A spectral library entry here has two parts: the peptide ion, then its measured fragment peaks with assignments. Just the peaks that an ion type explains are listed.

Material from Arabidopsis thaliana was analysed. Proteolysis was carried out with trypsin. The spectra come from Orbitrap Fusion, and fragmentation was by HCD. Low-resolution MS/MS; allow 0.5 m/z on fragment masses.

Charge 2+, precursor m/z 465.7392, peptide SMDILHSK
pico 201.08 intens. 111 [b(2)-H2O+]
pico 219.08 intens. 230 [b(2)+]
pico 234.16 intens. 195 [y(2)+]
pico 316.18 intens. 24 [b(3)-H2O+]
pico 334.12 intens. 229 [b(3)+]
pico 353.20 intens. 145 [y(3)-H2O+]
pico 371.20 intens. 389 [y(3)+]
pico 372.15 intens. 74 [y(3)+ 13C]
pico 419.23 intens. 32 [a(4)+]
pico 484.29 intens. 301 [y(4)+]
pico 485.38 intens. 68 [y(4)+ 13C]
pico 597.42 intens. 215 [y(5)+]
pico 598.41 intens. 83 [y(5)+ 13C]
pico 694.47 intens. 155 [y(6)-H2O+]
pico 712.40 intens. 999 [y(6)+]
pico 713.43 intens. 489 [y(6)+ 13C]
pico 843.47 intens. 66 [y(7)+]
pico 844.34 intens. 28 [y(7)+ 13C]
Assignment confidence: 0.99

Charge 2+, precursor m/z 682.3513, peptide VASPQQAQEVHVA
pico 258.09 intens. 87 [b(3)+]
pico 326.23 intens. 210 [y(3)+]
pico 425.23 intens. 108 [y(4)+]
pico 441.26 intens. 45 [y(8)++]
pico 465.32 intens. 53 [b(5)-H2O+]
pico 536.19 intens. 63 [y(5)-H2O+]
pico 554.10 intens. 999 [y(10)++ or y(5)+]
pico 593.32 intens. 47 [b(6)-H2O+]
pico 597.34 intens. 199 [y(11)++]
pico 611.28 intens. 35 [b(6)+]
pico 664.34 intens. 102 [b(7)-H2O+ or y(6)-H2O+]
pico 665.27 intens. 105 [b(7)-NH3+ or y(6)-NH3+]
pico 673.39 intens. 41 [precursor-H2O++]
pico 753.42 intens. 210 [y(7)+]
pico 754.47 intens. 78 [y(7)+ 13C]
pico 792.40 intens. 44 [b(8)-H2O+]
pico 863.46 intens. 47 [y(8)-H2O+]
pico 864.49 intens. 93 [y(8)-NH3+]
pico 865.52 intens. 65 [y(8)-NH3+ 13C]
pico 881.47 intens. 200 [y(8)+]
pico 882.43 intens. 69 [y(8)+ 13C]
pico 992.41 intens. 57 [y(9)-NH3+]
pico 993.46 intens. 37 [y(9)-NH3+ 13C]
pico 1009.51 intens. 55 [y(9)+]
pico 1106.54 intens. 179 [y(10)+]
pico 1107.49 intens. 90 [y(10)+ 13C]
pico 1193.63 intens. 49 [y(11)+]
pico 1194.60 intens. 46 [y(11)+ 13C]
Assignment confidence: 0.99

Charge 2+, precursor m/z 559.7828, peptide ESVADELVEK
pico 217.13 intens. 118 [b(2)+]
pico 258.11 intens. 118 [y(2)-H2O+]
pico 276.19 intens. 203 [y(2)+]
pico 298.16 intens. 292 [b(3)-H2O+]
pico 316.17 intens. 148 [b(3)+]
pico 359.18 intens. 252 [a(4)+]
pico 369.18 intens. 87 [b(4)-H2O+]
pico 375.23 intens. 208 [y(3)+]
pico 376.15 intens. 61 [y(3)+ 13C]
pico 451.95 intens. 99 [y(8)++]
pico 484.22 intens. 74 [b(5)-H2O+]
pico 488.26 intens. 156 [y(4)+]
pico 599.38 intens. 68 [y(5)-H2O+]
pico 613.20 intens. 57 [b(6)-H2O+]
pico 617.36 intens. 238 [y(5)+]
pico 618.36 intens. 101 [y(5)+ 13C]
pico 732.41 intens. 710 [y(6)+]
pico 733.45 intens. 231 [y(6)+ 13C]
pico 785.50 intens. 56 [y(7)-H2O+]
pico 803.42 intens. 999 [y(7)+]
pico 804.50 intens. 466 [y(7)+ 13C]
pico 902.49 intens. 237 [y(8)+]
pico 903.52 intens. 117 [y(8)+ 13C]
Assignment confidence: 0.99

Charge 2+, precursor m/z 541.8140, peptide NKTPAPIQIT
pico 225.20 intens. 129 [b(2)-H2O+]
pico 226.08 intens. 243 [b(2)-NH3+]
pico 233.10 intens. 461 [y(2)+]
pico 243.12 intens. 338 [b(2)+]
pico 305.25 intens. 999 [b(6)++]
pico 326.23 intens. 122 [b(3)-H2O+]
pico 343.24 intens. 169 [y(3)-H2O+]
pico 344.25 intens. 315 [b(3)+]
pico 512.30 intens. 766 [b(5)+]
pico 513.25 intens. 357 [b(5)+ 13C]
pico 571.22 intens. 161 [y(5)+]
pico 609.29 intens. 123 [b(6)+]
pico 722.41 intens. 568 [b(7)+]
pico 739.39 intens. 220 [y(7)+]
pico 833.41 intens. 225 [b(8)-NH3+]
pico 840.52 intens. 95 [y(8)+]
pico 850.51 intens. 842 [b(8)+]
Assignment confidence: 0.99